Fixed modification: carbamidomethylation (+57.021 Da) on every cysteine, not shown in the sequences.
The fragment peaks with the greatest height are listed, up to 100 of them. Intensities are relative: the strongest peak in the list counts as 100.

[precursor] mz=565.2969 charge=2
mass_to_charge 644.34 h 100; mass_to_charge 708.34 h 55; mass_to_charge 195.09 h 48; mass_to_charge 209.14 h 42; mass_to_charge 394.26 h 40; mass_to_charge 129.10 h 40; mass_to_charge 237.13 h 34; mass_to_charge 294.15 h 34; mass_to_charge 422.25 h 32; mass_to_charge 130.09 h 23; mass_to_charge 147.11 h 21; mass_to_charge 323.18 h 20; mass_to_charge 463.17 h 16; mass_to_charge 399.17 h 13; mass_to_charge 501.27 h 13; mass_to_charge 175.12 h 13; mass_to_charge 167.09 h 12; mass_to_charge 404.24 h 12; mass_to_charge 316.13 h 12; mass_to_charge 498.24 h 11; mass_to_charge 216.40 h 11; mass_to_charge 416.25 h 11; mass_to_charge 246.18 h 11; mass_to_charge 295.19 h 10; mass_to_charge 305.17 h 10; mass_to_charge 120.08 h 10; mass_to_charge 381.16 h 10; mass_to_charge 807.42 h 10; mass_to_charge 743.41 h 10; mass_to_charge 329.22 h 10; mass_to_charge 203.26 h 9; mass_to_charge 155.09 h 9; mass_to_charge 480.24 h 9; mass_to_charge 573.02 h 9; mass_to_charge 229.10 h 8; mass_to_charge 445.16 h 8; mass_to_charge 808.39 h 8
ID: KGHVPMSM(+15.99)VK
Estimated probability: 0.75
Close rivals: KGHVPM(+15.99)SMVK, 0.25
Localization is not certain.
Measured neutral mass: 1128.579 Da
What each peak is for the first candidate: y1 147.11, y2 246.18, y4 480.24, y6 708.34, y7 807.42, b3 323.18, b4 422.25, y1-H2O 129.10, y1-NH3 130.09, y3-CH4SO 329.22, y4-CH4SO 416.25, y6-CH4SO 644.34, y7-CH4SO 743.41, b3-H2O 305.17, b4-H2O 404.24, a3 295.19, a4 394.26, internal GHV 294.15, internal PMS 316.13, internal PMSM(+15.99) 463.17

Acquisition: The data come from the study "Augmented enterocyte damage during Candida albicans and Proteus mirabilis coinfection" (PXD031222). Species in the dataset: Candida albicans and Proteus mirabilis HI4320. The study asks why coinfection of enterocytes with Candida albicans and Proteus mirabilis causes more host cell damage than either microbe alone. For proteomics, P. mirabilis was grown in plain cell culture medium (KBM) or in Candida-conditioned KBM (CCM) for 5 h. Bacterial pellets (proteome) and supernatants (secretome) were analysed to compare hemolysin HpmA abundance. Recorded for this sample: strain: HI4320; medium: KBM cell culture medium; treatment: none (unconditioned medium); time: 5 h. The proteins had been digested by trypsin. Instrument for these spectra: Q Exactive HF.